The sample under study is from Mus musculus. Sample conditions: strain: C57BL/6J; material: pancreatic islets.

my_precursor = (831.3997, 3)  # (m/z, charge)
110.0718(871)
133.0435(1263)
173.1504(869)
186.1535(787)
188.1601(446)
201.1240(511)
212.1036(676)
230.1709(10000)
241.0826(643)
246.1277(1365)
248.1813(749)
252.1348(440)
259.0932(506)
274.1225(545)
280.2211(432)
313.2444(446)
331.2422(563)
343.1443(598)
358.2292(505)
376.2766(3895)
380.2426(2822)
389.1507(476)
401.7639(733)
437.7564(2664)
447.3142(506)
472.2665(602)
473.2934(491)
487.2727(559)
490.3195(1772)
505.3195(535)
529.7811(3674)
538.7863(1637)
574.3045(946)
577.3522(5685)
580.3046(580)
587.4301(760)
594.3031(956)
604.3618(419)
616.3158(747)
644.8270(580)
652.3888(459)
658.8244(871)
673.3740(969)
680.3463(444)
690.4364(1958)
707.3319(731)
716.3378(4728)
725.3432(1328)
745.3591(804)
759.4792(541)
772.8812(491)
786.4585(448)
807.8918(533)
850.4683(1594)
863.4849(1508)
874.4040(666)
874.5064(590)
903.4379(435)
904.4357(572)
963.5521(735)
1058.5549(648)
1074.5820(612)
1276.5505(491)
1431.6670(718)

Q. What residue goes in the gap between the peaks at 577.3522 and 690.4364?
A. Measured gap 113.0842 versus residue mass 113.0841: a match to leucine or isoleucine (L/I).

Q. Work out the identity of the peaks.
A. 133.0435 [C(cam) immonium], 201.1240 [internal IS], 230.1709 [whole tag], 241.0826 [internal EE-18], 246.1277 [internal LC[+57.0215]-28], 259.0932 [internal EE], 274.1225 [internal LC[+57.0215]], 376.2766 [y_1], 380.2426 [b_3^2], 389.1507 [internal DLC[+57.0215]], 437.7564 [b_4^2], 472.2665 [b_5-98^2], 473.2934 [y_2-17], 490.3195 [y_2], 529.7811 [b_6-98^2], 577.3522 [y_3], 587.4301 [b_1], 594.3031 [b_7-98^2], 658.8244 [b_8-98^2], 690.4364 [y_4], 716.3378 [b_9-98^2], 759.4792 [b_3], 772.8812 [b_10-98^2], 850.4683 [y_5], 874.5064 [b_4], 963.5521 [y_6], 1058.5549 [b_6-98], 1431.6670 [b_9-98]

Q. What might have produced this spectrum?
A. [+229.1629]-K[+229.1629]GDDS[+79.9663]DEEDLC[+57.0215]ISNK[+229.1629]
Reliability: almost certain

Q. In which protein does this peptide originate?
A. StAR-related lipid transfer protein 13 (Stard13, Q923Q2), residues 129 to 143.

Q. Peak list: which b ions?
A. b1, b3 and b4.